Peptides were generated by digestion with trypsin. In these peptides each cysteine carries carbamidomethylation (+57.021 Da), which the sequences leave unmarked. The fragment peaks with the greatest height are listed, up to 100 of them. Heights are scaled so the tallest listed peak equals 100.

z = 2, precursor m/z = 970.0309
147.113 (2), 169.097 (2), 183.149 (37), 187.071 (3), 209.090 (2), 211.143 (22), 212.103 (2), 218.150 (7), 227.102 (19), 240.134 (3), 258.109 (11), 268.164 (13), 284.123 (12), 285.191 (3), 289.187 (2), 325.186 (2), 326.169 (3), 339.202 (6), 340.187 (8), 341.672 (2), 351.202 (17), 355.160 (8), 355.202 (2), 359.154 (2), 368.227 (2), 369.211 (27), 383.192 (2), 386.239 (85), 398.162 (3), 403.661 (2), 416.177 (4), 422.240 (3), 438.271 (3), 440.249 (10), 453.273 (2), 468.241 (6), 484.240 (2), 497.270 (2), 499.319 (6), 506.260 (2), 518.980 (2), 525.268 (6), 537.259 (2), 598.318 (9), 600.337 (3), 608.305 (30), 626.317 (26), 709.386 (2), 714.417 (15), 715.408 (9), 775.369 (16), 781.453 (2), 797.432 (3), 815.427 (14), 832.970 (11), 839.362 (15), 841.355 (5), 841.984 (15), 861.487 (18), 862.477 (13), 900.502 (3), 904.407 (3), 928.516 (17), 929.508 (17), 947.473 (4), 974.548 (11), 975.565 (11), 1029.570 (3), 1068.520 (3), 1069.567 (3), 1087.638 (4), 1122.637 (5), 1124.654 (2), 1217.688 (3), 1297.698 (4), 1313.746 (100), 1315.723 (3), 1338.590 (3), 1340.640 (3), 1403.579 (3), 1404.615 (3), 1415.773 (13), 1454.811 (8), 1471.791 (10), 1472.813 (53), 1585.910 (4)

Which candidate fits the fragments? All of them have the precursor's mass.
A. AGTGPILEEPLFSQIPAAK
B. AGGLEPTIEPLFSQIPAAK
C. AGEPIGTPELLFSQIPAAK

AGEPIGTPELLFSQIPAAK, choice C.

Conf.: 99%
Fragment annotation: 1313.746 -> y12, 386.239 -> y4, 183.149 -> int(PI-CO), 608.305 -> b7-H2O, 369.211 -> y4-NH3, 626.317 -> b7, 211.143 -> int(PI), 227.102 -> int(EP), 861.487 -> y8, 714.417 -> y7, 268.164 -> int(PIG), 284.123 -> int(GEP), 832.970 -> y16-NH3++, 258.109 -> b3, 974.548 -> y9, 1471.791 -> y14, 440.249 -> a5, 598.318 -> a7, 355.160 -> b4, 1454.811 -> y14-NH3, 340.187 -> int(EPI), 218.150 -> y2, 339.202 -> int(QIP), 468.241 -> b5, 525.268 -> b6, 499.319 -> y5, 1087.638 -> y10, 947.473 -> b10-H2O, 187.071 -> int(GE), 240.134 -> int(PAA), 600.337 -> y11-NH3++, 209.090 -> int(EP-H2O), 497.270 -> a6, 169.097 -> int(PA), 453.273 -> int(PELL), 368.227 -> y4-H2O, 147.113 -> y1, 289.187 -> y3